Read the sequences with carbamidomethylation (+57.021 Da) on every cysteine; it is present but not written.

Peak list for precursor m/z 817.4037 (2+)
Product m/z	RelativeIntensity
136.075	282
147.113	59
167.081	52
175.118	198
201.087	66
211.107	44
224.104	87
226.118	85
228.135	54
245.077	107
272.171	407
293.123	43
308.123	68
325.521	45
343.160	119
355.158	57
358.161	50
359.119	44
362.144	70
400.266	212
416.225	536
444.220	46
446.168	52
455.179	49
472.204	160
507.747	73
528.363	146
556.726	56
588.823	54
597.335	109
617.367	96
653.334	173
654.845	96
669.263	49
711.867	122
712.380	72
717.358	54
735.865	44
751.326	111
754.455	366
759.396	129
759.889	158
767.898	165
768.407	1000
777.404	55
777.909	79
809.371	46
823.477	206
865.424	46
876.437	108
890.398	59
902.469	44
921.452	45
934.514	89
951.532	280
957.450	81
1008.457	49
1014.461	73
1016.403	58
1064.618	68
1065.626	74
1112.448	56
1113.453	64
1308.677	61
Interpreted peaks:
175.12	y1
211.11	b2-NH3
228.14	b2
245.08	internal-DE
272.17	y2
343.16	b3
358.16	internal-DEL
359.12	internal-NDE
400.27	y3
455.18	b4-NH3
472.20	b4
528.36	y4
597.34	y10-H3PO4++
654.85	y11-H3PO4++
711.87	y12-H3PO4++
754.46	y6
768.41	prec-H3PO4++
823.48	y7-H3PO4
921.45	y7
951.53	y8-H3PO4
1008.46	b9-H3PO4
1064.62	y9-H3PO4
1065.63	y9-H3PO4 iso1
1308.68	y11-H3PO4
ID: LNDELQS[Phospho]PEKKPR
Estimated confidence: confident, 99%
Modified residues: phosphorylation on S7
Elemental formula: C66H113N20O26P
Monoisotopic mass: 1632.7873 Da
Precursor mass error: +3.4 ppm
Explained intensity: 53%
Bonds covered: 9 of 12
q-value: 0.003
Taxon: Mus musculus
Residues the ladder does not order: L1-N2, L5-Q6, P8-E9

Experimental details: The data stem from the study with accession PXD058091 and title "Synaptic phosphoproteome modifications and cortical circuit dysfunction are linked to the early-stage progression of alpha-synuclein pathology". Origin (species): Mus musculus. Digested with trypsin. Tandem mass spectra were obtained on Orbitrap Fusion Lumos by means of HCD fragmentation.